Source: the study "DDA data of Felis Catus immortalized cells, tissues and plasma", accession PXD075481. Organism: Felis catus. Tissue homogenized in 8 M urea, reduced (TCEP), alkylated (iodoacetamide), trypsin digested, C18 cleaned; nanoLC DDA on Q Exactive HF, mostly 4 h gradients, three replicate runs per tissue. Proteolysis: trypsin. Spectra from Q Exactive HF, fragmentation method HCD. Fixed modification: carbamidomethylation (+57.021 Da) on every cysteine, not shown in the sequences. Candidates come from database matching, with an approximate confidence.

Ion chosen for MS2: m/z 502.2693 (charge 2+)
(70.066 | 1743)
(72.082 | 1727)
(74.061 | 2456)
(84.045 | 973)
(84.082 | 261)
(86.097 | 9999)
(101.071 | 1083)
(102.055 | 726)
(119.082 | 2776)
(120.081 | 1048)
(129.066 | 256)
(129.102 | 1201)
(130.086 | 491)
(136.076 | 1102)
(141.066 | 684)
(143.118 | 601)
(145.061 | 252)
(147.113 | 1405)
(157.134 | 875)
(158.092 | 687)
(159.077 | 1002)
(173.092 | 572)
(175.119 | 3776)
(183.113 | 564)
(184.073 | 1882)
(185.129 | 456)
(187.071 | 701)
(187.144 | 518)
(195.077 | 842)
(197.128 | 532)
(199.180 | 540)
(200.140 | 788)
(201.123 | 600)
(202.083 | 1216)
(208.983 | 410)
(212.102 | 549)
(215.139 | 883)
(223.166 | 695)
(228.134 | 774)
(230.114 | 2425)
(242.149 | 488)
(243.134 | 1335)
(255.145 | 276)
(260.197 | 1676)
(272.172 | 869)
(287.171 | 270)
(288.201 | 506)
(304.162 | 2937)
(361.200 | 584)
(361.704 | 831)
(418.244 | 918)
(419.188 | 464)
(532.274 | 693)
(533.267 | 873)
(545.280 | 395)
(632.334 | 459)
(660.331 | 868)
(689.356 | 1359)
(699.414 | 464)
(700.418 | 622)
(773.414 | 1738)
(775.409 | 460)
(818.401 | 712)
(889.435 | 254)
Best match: SGGLGVDVGSR (0.99)
PTMs: none
Formula: C40H70N14O16
Monoisotopic mass: 1002.5094 Da
Bonds covered: 7 of 10
Measured neutral mass: 1002.524 Da
Peak annotations:
(70.066 | 1743) = ?
(72.082 | 1727) = imm. V
(74.061 | 2456) = ?
(84.045 | 973) = ?
(84.082 | 261) = ?
(86.097 | 9999) = imm. L/I
(101.071 | 1083) = ?
(102.055 | 726) = ?
(119.082 | 2776) = ?
(120.081 | 1048) = ?
(129.066 | 256) = ?
(129.102 | 1201) = ?
(130.086 | 491) = ?
(136.076 | 1102) = ?
(141.066 | 684) = ?
(143.118 | 601) = ?
(145.061 | 252) = b2
(147.113 | 1405) = ?
(157.134 | 875) = ?
(158.092 | 687) = y1-NH3
(159.077 | 1002) = ?
(173.092 | 572) = ?
(175.119 | 3776) = y1
(183.113 | 564) = ?
(184.073 | 1882) = b3-H2O
(185.129 | 456) = ?
(187.071 | 701) = ?
(187.144 | 518) = ?
(195.077 | 842) = ?
(197.128 | 532) = ?
(199.180 | 540) = ?
(200.140 | 788) = ?
(201.123 | 600) = ?
(202.083 | 1216) = b3
(208.983 | 410) = ?
(212.102 | 549) = ?
(215.139 | 883) = ?
(223.166 | 695) = ?
(228.134 | 774) = int(GGL)
(230.114 | 2425) = ?
(242.149 | 488) = ?
(243.134 | 1335) = ?
(255.145 | 276) = ?
(260.197 | 1676) = ?
(272.172 | 869) = ?
(287.171 | 270) = ?
(288.201 | 506) = ?
(304.162 | 2937) = ?
(361.200 | 584) = ?
(361.704 | 831) = ?
(418.244 | 918) = y4
(419.188 | 464) = ?
(532.274 | 693) = ?
(533.267 | 873) = y5
(545.280 | 395) = ?
(632.334 | 459) = y6
(660.331 | 868) = ?
(689.356 | 1359) = y7
(699.414 | 464) = ?
(700.418 | 622) = ?
(773.414 | 1738) = ?
(775.409 | 460) = ?
(818.401 | 712) = ?
(889.435 | 254) = ?